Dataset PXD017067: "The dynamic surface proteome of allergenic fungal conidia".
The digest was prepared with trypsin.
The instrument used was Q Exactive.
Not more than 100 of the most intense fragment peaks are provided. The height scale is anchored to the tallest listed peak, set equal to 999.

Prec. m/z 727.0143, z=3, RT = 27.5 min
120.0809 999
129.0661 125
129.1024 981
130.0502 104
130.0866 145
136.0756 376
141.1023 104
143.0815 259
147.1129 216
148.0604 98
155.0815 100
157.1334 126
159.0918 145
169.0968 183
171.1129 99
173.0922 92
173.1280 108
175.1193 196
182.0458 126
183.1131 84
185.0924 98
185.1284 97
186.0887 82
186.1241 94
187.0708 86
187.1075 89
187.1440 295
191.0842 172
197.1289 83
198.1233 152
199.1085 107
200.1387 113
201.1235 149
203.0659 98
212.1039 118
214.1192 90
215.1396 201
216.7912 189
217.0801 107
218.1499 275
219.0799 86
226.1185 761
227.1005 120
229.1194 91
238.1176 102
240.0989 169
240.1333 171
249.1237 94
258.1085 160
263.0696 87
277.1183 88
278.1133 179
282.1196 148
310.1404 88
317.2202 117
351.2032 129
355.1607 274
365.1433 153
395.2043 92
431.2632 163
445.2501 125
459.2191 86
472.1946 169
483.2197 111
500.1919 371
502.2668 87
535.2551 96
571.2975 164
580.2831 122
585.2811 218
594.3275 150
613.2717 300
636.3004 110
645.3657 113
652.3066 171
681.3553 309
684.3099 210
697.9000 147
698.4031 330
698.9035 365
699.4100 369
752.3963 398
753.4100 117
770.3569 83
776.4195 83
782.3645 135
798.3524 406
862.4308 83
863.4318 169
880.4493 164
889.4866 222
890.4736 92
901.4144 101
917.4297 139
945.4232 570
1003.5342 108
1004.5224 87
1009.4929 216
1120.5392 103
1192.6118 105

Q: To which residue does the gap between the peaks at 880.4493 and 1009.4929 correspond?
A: For a gap of 129.0436, the match is glutamate (E), with residue mass 129.0426.

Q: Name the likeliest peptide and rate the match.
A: SMSGHIANFPQEQASYNVAK, probability 99%

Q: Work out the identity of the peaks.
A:
120.0809 → Imm-F
129.1024 → y1-H2O
130.0866 → y1-NH3
136.0756 → Imm-Y
147.1129 → y1
191.0842 → a2
200.1387 → y2-H2O
201.1235 → y2-NH3
218.1499 → y2
219.0799 → b2
278.1133 → a3
282.1196 → internal SGH
317.2202 → y3
355.1607 → internal PQE
365.1433 → internal SYN
395.2043 → internal SGHI
431.2632 → y4
472.1946 → a5
483.2197 → internal PQEQ
500.1919 → b5
585.2811 → a6
594.3275 → y5
613.2717 → b6
681.3553 → y6
684.3099 → b7
752.3963 → y7
770.3569 → a8
798.3524 → b8
862.4308 → y8-H2O
863.4318 → y8-NH3
880.4493 → y8
917.4297 → a9
945.4232 → b9
1009.4929 → y9
1120.5392 → y10-NH3

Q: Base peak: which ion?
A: m/z 120.0809 is Imm-F: the immonium ion of phenylalanine.

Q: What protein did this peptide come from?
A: NADP-dependent mannitol dehydrogenase (P0C0Y4, Alternaria alternata), residues 159 to 178; the same sequence is also encoded elsewhere (other genes: 1).

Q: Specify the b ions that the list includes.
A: b2, b5, b6, b7, b8 and b9.

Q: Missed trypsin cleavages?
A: Missed sites: 0.